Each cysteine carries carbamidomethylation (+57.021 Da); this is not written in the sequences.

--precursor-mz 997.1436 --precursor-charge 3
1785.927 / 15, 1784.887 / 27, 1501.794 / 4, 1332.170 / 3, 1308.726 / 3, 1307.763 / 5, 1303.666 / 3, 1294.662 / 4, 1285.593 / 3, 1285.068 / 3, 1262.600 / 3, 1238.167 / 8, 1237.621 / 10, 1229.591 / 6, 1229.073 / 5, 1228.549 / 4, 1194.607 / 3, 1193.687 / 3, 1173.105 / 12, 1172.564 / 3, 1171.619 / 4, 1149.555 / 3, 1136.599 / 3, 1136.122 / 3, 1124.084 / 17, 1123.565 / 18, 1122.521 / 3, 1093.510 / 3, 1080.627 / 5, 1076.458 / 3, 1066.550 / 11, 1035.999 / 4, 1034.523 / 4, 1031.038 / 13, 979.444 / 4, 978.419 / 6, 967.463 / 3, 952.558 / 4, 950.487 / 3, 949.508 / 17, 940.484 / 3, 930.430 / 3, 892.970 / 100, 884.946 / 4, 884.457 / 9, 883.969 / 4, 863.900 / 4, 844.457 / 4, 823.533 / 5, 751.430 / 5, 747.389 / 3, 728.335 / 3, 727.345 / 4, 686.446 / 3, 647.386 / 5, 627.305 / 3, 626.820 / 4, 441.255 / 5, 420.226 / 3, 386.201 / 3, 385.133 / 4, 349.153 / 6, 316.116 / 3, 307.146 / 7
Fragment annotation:
m/z 307.15: y2 +CK
m/z 420.23: y3 +I
m/z 1034.52: y9
m/z 1149.56: y10 +D
m/z 1262.60: y11 +L
m/z 967.46: y17++
m/z 1036.00: y18++ +H
m/z 1229.07: y22++
m/z 978.42: b18++
m/z 1285.59: b24++
Top candidate: (+43.01)-GDTSEDASIHRLEGTDLDCQVGGLICK
Probability correct: 0.35
Observed mass: 2988.409 Da

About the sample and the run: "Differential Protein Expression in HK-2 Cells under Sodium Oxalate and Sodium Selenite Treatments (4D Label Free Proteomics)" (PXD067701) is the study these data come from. The sample was sourced from Homo sapiens. Conditions of this sample: strain: HK-2; material: cells. Digestion protease: trypsin. The instrument was Q Exactive, and the fragmentation method was HCD.